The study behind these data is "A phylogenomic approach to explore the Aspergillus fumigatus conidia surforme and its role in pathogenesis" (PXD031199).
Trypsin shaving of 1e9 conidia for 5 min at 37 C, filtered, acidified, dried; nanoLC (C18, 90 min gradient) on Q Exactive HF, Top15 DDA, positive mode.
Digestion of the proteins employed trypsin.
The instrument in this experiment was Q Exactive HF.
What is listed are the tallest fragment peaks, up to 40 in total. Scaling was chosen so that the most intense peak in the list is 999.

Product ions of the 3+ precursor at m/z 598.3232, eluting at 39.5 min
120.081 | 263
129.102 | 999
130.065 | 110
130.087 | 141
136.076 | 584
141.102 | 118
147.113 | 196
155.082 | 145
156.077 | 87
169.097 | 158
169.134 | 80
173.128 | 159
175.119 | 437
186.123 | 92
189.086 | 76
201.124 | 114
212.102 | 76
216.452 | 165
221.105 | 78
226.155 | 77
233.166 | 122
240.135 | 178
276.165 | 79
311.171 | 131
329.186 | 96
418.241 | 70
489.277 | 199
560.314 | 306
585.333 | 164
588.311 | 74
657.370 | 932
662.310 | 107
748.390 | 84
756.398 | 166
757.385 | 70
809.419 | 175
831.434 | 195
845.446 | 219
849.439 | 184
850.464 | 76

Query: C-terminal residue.
Arginine, written R.

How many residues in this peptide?
Length: 19 residues.

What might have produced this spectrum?
#1 KTVAGGAYTVSTPAAAATR	0.99

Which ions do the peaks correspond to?
136.076: Y immonium; 141.102: internal PA-CO; 169.097: internal PA; 173.128: internal TV-CO; 175.119: y(1); 189.086: internal ST; 201.124: internal TV; 240.135: internal PAA; 276.165: y(2); 311.171: internal PAAA; 329.186: y(7)²⁺; 418.241: y(4); 489.277: y(5); 560.314: y(6); 585.333: b(7); 657.370: y(7); 748.390: b(8); 831.434: b(9)-H2O; 845.446: y(9); 849.439: b(9)

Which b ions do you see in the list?
b7, b8 and b9.

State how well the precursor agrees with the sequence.
We calculate m/z 598.3232, so the error is -0.1 ppm.

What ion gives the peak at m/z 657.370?
m/z 657.370 corresponds to y(7), i.e. the last 7 residues (PAAAATR), charge 1+.

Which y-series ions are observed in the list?
y1, y2, y4, y5, y6, y7 and y9.